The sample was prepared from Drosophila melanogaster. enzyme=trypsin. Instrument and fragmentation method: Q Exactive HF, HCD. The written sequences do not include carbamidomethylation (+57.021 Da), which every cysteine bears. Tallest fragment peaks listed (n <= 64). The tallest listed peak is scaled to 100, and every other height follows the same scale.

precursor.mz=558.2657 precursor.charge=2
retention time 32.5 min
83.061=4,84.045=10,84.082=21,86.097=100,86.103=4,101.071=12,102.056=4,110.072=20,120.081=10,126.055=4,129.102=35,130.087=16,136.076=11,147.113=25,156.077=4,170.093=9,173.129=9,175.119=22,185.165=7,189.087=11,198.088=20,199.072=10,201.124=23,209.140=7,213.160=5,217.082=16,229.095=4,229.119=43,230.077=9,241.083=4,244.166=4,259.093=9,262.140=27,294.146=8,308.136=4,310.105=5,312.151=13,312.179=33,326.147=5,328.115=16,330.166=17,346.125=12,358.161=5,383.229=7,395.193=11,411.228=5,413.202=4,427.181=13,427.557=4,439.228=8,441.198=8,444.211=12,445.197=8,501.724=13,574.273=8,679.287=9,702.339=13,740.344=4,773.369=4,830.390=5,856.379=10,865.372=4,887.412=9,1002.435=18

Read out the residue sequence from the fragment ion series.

Precursor: m/z 558.2657; charge: 2+; neutral mass: 1114.517 Da.

y series | from C-terminus | start H2O + H+ (19.018):
y1 175.119: +156.101 = R
y2 312.179: +137.060 = H
y4 574.273: +262.094 = a gap that may be D + F, or M + M (this step gives no order)
y5 702.339: +128.066 = Q
y6 773.369: +71.030 = A
y7 830.390: +57.021 = G
y8 887.412: +57.022 = G
y9 1002.435: +115.023 = tentatively D
From: last y ion; to: whole peptide (MH+); difference: 113.09 = L/I

Combined: L<gap 115.023>GGAQ<gap 262.094>HR. These steps give only the mass of each gap. L = Leu or Ile.

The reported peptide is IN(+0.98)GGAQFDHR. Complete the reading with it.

Gap 115.023 -> N(+0.98) (115.027)
Gap 262.094 -> FD (262.095)
Whole peptide: calculated 1114.516 Da, measured 1114.517.

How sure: confident
Explained peaks: 175.119 [y1], 312.179 [y2], 574.273 [y4], 702.339 [y5], 773.369 [y6], 830.390 [y7], 887.412 [y8], 444.211 [y8++], 1002.435 [y9], 501.724 [y9++], 229.119 [b2], 201.124 [a2], 230.077 [N(+0.98)GG internal], 84.045 [Q-NH3 immonium], 86.097 [L/I immonium], 101.071 [Q immonium], 110.072 [H immonium], 120.081 [F immonium]